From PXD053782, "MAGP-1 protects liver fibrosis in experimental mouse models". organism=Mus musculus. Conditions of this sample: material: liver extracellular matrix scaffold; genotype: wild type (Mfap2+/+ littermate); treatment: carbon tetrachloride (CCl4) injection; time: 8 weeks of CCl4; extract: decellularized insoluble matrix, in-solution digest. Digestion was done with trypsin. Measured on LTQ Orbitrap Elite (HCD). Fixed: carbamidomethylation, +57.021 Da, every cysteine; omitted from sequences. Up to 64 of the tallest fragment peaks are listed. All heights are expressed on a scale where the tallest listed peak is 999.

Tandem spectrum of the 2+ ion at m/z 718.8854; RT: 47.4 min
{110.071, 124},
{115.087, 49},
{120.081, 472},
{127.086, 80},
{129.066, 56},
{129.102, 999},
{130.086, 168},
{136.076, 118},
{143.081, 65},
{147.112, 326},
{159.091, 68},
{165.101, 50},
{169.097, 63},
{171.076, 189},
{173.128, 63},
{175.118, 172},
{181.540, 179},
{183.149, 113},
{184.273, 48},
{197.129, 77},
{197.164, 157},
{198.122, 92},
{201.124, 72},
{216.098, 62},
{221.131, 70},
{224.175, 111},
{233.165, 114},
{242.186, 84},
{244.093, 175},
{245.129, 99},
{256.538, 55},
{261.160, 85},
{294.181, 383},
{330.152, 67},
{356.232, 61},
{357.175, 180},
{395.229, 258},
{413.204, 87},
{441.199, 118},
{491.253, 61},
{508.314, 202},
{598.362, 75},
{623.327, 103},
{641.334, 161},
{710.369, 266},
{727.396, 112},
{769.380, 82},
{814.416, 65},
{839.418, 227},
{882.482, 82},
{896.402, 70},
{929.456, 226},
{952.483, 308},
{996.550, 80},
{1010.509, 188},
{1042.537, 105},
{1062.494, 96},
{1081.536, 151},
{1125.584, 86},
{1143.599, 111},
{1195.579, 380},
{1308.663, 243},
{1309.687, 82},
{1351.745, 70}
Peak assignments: {"immonium F": 120.081, "y1-18": 129.102, "y1-17": 130.086, "y1": 147.112, "int. NE-28": 216.098, "b2-18": 224.175, "b2": 242.186, "int. NE": 244.093, "y2": 294.181, "b3": 356.232, "int. LNE": 357.175, "y3": 395.229, "y4": 508.314, "b5": 598.362, "y6": 710.369, "b6": 727.396, "y7": 839.418, "b8": 929.456, "y8": 952.483, "b9": 1042.537, "y9": 1081.536, "b10-18": 1125.584, "b10": 1143.599, "y10": 1195.579, "y11": 1308.663}
Ranking:
1) KLNELESDLTFK - high
Modified residues: none
Elemental formula: C64H105N15O22
Calculated monoisotopic mass: 1435.7559 Da
Error: +0.3 ppm
Explained intensity: 61%
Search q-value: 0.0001
Species: Mus musculus
Precursor neutral mass: 1435.756 Da
Residues the ladder does not order: S7-D8